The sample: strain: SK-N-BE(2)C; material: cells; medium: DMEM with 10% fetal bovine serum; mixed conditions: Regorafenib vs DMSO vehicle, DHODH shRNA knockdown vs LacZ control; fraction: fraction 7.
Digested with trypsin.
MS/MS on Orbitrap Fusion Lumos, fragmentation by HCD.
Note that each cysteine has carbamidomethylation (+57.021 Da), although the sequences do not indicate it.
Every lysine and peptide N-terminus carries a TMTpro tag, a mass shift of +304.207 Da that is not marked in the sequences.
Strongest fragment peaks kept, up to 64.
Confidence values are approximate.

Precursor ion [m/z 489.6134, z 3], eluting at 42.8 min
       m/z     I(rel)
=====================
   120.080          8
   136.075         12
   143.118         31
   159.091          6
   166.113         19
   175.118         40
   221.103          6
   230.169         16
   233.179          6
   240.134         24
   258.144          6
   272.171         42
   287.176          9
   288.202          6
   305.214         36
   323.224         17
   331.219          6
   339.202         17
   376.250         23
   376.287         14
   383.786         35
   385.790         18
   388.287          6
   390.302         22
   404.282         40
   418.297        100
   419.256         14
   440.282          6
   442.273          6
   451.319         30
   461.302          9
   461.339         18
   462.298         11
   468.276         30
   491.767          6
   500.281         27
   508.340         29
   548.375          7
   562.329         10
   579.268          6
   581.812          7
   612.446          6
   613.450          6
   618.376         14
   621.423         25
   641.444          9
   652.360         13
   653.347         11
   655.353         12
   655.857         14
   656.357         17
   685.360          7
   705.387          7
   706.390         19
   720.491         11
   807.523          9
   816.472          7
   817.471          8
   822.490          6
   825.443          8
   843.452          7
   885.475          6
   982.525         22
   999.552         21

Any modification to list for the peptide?
Negative.

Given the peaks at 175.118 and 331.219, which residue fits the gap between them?
A gap of 156.101 fits arginine (R), residue mass 156.101.

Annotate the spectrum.
136.075 immonium Y, 166.113 y2^2, 175.118 y1, 287.176 y4^2, 305.214 tag ion, 331.219 y2, 440.282 a1, 468.276 b1, 491.767 y8-NH3^2, 500.281 y8^2, 652.360 b3, 685.360 y5-NH3, 885.475 y7-NH3, 982.525 y8-NH3, 999.552 y8

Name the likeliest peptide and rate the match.
- YPSLELERR (0.99)

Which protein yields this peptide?
Heterochromatin protein 1-binding protein 3 (HP1BP3, Q5SSJ5), residues 191 to 199.

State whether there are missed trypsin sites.
Uncut after R8; total 1.

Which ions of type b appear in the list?
b1 and b3.